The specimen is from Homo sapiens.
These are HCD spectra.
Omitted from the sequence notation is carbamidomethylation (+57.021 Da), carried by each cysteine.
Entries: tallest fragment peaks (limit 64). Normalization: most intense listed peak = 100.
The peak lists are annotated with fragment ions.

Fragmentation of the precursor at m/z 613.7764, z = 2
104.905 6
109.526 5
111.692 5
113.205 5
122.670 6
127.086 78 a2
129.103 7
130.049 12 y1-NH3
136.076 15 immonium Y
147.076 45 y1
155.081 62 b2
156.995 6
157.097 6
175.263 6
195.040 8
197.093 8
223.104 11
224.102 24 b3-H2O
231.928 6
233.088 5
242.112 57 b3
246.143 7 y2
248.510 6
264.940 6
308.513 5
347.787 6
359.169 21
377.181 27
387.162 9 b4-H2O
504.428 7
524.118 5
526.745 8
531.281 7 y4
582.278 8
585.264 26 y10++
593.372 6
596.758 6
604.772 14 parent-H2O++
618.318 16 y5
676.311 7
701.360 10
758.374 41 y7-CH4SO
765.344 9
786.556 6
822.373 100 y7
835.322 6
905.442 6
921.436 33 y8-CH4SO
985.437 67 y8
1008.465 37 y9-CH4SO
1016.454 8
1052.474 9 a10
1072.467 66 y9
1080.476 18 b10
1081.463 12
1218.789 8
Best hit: GPSYGM[+15.9949]SREVQ
Match confidence: 0.99
Molecular formula: C50H79N15O19S
Source protein: Transgelin (TAGLN, Q01995)
Residues: 5-15
Measured neutral mass: 1225.538 Da